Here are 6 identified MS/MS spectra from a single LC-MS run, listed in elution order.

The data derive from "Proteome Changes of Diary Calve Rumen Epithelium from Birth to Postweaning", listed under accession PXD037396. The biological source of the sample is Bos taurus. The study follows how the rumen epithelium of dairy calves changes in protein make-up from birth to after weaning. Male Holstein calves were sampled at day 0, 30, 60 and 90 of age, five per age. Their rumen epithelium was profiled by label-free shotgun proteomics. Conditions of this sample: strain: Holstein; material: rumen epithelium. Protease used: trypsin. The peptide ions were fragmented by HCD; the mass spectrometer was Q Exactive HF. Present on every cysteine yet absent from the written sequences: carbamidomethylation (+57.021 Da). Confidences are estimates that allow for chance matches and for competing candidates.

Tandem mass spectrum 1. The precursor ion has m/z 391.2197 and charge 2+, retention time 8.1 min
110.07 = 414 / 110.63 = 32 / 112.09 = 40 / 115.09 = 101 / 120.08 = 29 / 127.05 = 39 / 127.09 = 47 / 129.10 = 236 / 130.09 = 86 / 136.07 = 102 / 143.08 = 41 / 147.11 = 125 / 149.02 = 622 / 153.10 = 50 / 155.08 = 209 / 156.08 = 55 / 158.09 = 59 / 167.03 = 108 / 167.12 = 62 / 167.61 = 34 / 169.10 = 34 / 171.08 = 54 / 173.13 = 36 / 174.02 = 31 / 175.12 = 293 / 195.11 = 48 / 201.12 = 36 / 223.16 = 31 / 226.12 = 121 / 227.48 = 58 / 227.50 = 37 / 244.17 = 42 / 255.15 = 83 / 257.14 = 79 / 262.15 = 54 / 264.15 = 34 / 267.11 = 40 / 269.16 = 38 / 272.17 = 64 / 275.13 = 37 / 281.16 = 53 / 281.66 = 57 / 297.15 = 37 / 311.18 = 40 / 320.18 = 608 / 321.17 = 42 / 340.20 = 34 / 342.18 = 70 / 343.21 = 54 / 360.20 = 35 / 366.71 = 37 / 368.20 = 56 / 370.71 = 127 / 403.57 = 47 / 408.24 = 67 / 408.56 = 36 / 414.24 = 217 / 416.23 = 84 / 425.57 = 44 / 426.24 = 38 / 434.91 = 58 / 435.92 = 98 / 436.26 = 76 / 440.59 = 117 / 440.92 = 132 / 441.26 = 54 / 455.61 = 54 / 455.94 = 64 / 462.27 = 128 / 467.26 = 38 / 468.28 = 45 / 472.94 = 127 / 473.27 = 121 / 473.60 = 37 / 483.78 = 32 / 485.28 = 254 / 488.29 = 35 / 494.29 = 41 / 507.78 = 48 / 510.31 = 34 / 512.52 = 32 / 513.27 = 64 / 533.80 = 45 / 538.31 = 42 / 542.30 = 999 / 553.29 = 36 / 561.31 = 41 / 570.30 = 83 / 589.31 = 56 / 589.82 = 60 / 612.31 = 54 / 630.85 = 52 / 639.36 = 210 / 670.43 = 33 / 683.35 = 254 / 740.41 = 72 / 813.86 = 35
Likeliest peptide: AAPGAAAPR
Estimated confidence: 99%
Other contenders: none
Modified residues: none
Elemental formula: C33H56N12O10
Precursor mass error: +0.8 ppm
Explained intensity: 36%
Observed mass: 780.425 Da
Stretches of unproven order: none
Peak assignments: 112.09: imm R-NH3 | 115.09: a2 | 143.08: b2 | 158.09: y1-NH3 | 175.12: y1 | 226.12: int APG | 255.15: y2-NH3 | 269.16: a4 | 272.17: y2 | 297.15: b4 | 320.18: y7 2+ | 340.20: a5 | 343.21: y3 | 368.20: b5 | 414.24: y4 | 485.28: y5 | 542.30: y6 | 589.31: b8-H2O | 639.36: y7

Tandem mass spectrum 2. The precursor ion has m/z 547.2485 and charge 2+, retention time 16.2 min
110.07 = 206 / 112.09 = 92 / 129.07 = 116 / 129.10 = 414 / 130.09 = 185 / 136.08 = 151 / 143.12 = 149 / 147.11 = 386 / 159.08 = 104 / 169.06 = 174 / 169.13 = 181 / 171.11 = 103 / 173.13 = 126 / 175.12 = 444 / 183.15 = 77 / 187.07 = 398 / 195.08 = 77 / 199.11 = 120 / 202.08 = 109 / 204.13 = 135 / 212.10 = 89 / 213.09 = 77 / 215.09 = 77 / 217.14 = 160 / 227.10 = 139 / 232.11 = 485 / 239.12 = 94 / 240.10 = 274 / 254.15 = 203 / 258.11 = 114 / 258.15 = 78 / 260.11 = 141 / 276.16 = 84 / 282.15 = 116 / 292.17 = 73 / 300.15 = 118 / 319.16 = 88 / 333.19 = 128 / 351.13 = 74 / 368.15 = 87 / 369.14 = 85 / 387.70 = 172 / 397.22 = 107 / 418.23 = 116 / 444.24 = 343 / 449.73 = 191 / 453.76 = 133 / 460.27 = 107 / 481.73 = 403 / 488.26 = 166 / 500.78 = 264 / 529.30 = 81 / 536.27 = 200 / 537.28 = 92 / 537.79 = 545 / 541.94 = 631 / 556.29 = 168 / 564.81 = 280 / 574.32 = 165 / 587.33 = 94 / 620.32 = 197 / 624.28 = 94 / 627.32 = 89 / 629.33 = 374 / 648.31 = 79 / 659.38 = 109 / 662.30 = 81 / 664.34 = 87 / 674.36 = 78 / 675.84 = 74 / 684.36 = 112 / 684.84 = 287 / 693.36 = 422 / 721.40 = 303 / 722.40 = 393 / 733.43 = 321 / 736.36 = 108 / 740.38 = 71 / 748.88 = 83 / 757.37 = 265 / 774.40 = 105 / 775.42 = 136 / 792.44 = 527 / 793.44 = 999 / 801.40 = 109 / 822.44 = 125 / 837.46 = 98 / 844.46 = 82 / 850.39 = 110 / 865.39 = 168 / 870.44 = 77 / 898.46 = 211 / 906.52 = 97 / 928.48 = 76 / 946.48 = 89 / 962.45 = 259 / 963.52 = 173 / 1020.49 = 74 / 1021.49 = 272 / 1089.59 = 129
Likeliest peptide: MPEEM[Oxidation]LAEK
Estimated confidence: 90%
Other contenders: none
Modified residues: oxidation on M5
Elemental formula: C45H76N10O17S2
Precursor mass error: -0.6 ppm
Explained intensity: 14%
Observed mass: 1092.482 Da
Stretches of unproven order: E4-M5, L6-A7
Peak assignments: 129.10: y1-H2O | 130.09: y1-NH3 | 147.11: y1 | 258.15: y2-H2O | 276.16: y2 | 449.73: y8-CH4SO 2+ | 460.27: y4 | 481.73: y8 2+ | 736.36: y6 | 801.40: y7-CH4SO | 865.39: y7 | 962.45: y8

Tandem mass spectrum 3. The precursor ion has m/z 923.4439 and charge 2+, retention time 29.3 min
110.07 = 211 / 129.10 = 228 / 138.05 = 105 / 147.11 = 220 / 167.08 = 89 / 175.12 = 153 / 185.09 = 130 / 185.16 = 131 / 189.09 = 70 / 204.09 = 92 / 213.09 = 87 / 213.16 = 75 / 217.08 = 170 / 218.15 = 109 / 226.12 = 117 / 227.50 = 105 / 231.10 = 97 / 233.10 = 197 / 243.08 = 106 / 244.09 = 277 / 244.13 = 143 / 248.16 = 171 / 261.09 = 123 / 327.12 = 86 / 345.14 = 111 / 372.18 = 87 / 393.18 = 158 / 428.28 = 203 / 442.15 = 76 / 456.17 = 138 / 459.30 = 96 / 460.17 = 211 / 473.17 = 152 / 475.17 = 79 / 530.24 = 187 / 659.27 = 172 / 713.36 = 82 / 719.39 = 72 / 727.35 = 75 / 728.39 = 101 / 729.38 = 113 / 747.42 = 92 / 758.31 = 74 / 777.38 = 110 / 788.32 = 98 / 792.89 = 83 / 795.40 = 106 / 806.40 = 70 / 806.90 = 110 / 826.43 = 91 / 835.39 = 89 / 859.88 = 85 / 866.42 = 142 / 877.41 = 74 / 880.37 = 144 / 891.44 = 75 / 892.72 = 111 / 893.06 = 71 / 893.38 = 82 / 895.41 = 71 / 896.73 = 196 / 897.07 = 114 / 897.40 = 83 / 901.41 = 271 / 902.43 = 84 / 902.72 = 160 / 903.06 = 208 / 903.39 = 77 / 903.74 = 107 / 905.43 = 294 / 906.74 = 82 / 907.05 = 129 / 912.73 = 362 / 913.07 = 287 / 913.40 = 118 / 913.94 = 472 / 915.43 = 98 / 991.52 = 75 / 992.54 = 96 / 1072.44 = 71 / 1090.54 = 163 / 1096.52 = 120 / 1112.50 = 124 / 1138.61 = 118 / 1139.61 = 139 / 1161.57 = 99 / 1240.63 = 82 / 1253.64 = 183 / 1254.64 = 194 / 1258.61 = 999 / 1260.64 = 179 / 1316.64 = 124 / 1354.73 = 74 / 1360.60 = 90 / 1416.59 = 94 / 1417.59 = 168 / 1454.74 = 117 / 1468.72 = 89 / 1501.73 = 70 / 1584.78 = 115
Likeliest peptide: TDQDKPFILEEHMDK
Estimated confidence: 99%
Other contenders: none
Modified residues: none
Elemental formula: C80H124N20O28S
Precursor mass error: +6.4 ppm
Explained intensity: 29%
Observed mass: 1844.873 Da
Stretches of unproven order: T1-D2, F7-I8, M13-D14
Peak assignments: 110.07: imm H | 129.10: y1-H2O | 147.11: y1 | 189.09: a2 | 217.08: b2 | 244.13: y2-H2O | 327.12: b3-H2O | 345.14: b3 | 393.18: y3 | 442.15: b4-H2O | 460.17: b4 | 530.24: y4 | 727.35: b12 2+ | 729.38: int PFILEE | 788.32: y6 | 806.40: y13-H2O 2+ | 806.90: y13-NH3 2+ | 901.41: y7 | 1161.57: y9 | 1240.63: y10-H2O | 1258.61: y10 | 1316.64: b11 | 1501.73: y12

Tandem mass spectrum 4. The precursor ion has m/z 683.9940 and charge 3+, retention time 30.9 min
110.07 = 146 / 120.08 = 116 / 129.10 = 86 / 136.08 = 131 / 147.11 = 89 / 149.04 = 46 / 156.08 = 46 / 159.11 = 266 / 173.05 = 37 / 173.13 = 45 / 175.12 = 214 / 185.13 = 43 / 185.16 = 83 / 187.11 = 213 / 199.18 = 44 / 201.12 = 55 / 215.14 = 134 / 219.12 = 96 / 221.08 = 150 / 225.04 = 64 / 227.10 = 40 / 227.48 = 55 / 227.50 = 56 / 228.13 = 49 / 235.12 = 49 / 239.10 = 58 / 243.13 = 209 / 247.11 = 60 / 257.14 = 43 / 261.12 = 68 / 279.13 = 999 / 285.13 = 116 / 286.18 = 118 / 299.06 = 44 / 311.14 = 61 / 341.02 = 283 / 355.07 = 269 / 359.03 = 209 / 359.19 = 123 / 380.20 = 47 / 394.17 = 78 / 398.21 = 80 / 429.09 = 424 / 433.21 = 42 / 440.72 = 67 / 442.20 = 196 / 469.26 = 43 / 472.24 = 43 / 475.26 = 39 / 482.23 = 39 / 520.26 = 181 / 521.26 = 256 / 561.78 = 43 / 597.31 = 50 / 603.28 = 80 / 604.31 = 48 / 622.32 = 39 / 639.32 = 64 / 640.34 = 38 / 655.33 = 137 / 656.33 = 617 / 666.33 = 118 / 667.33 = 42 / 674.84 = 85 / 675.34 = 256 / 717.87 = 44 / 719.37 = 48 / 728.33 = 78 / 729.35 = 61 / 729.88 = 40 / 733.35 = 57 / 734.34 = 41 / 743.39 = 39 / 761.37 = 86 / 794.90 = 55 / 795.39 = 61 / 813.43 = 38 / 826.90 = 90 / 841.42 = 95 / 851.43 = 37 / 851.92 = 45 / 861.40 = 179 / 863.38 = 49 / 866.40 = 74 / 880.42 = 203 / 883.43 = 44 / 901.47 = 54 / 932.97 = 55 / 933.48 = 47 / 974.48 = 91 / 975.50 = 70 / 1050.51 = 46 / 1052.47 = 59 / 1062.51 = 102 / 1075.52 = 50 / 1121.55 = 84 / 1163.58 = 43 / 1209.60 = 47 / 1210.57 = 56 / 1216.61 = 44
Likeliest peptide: QVRDDNLFSLEEEGKDR
Estimated confidence: 90%
Other contenders: none
Modified residues: none
Elemental formula: C85H136N26O33
Precursor mass error: -7.9 ppm
Explained intensity: 9%
Observed mass: 2048.960 Da
Stretches of unproven order: Q1-V2, R3-N6, L10-E11, G14-D16
Peak assignments: 120.08: imm F | 175.12: y1 | 228.13: b2 | 475.26: y4 | 482.23: b4-NH3 | 604.31: y5 | 728.33: b6 | 733.35: y6 | 813.43: a7 | 841.42: b7 | 1062.51: y9 | 1075.52: b9

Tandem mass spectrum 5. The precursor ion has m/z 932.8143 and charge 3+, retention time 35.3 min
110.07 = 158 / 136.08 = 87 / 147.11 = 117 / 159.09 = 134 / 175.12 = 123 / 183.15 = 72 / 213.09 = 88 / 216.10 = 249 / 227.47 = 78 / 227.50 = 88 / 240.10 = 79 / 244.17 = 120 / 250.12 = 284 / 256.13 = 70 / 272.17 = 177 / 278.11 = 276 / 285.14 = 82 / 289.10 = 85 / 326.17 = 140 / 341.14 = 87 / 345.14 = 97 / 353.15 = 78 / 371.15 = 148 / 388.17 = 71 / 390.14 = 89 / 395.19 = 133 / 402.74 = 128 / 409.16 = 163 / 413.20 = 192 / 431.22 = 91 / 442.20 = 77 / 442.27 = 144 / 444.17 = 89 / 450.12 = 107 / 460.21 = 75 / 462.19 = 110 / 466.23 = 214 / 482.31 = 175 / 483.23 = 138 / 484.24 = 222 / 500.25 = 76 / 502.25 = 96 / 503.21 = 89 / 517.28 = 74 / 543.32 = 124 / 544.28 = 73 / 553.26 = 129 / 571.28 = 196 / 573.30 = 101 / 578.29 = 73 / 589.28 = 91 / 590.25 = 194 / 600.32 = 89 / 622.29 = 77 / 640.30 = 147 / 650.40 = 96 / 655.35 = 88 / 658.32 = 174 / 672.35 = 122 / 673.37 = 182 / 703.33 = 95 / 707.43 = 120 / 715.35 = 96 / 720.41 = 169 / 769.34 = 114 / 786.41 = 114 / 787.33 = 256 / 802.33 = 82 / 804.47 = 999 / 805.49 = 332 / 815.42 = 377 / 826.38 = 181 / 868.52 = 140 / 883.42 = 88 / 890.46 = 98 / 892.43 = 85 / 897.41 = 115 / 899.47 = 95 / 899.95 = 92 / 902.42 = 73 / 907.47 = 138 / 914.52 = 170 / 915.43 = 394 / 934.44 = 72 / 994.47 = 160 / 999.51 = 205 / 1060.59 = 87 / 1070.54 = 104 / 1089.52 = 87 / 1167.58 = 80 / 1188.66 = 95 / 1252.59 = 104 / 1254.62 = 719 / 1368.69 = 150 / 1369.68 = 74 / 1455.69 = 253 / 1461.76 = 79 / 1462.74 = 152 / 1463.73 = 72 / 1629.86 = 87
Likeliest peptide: LVCQVGENVPAPGTGEQQQPGPAPLPR
Estimated confidence: 90%
Other contenders: none
Modified residues: only the fixed ones
Elemental formula: C120H194N36O39S
Precursor mass error: +6.6 ppm
Explained intensity: 26%
Observed mass: 2795.421 Da
Stretches of unproven order: L1-V5, E7-V9, P10-A11, P12-E16, P22-A23, P24-L25
Peak assignments: 175.12: y1 | 216.10: int GTG | 256.13: int PGT | 272.17: y2 | 345.14: int GTGE | 388.17: int VCQ | 402.74: y8 2+ | 482.31: y4 | 600.32: b5 | 650.40: y6 | 707.43: y7 | 769.34: b7-NH3 | 804.47: y8 | 815.42: y16 2+ | 890.46: y18-H2O 2+ | 899.47: y18 2+ | 999.51: b9 | 1060.59: y10 | 1070.54: y21 2+ | 1167.58: b11 | 1188.66: y11 | 1629.86: y16

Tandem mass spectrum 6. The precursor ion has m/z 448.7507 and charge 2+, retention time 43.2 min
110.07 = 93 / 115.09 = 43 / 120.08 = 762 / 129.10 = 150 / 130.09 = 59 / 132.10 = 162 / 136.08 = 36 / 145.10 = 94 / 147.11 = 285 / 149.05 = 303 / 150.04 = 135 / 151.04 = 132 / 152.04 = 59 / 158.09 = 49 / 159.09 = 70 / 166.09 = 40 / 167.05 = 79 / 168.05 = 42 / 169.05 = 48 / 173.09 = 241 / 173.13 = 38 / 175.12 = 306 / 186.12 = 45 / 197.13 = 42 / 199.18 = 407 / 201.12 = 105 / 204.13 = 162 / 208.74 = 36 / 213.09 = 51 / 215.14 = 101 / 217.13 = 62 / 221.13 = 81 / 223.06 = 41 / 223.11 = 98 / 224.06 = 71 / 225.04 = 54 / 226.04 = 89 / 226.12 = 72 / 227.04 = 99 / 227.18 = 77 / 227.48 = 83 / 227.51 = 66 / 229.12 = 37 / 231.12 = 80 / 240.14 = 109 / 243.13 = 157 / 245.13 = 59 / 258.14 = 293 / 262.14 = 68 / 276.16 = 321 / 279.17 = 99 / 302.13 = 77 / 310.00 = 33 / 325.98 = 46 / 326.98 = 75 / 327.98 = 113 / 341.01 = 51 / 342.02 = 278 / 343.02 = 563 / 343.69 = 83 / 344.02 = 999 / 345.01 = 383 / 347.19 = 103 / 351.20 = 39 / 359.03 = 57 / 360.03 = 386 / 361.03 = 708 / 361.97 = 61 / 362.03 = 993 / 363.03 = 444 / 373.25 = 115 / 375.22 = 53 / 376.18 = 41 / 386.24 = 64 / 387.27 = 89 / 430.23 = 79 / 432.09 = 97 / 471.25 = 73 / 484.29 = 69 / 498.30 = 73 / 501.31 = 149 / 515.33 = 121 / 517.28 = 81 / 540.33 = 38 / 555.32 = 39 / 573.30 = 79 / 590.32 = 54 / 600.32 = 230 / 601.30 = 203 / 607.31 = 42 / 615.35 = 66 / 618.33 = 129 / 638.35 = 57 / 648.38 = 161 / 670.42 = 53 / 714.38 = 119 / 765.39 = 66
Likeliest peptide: KGTVMTFL
Estimated confidence: 90%
Other contenders: none
Modified residues: none
Elemental formula: C41H69N9O11S
Precursor mass error: +3.5 ppm
Explained intensity: 13%
Observed mass: 895.487 Da
Stretches of unproven order: K1-G2, T3-V4
Peak assignments: 120.08: imm F | 132.10: y1 | 186.12: b2 | 279.17: y2 | 386.24: b4 | 517.28: b5 | 600.32: b6-H2O | 601.30: b6-NH3 | 618.33: b6 | 765.39: b7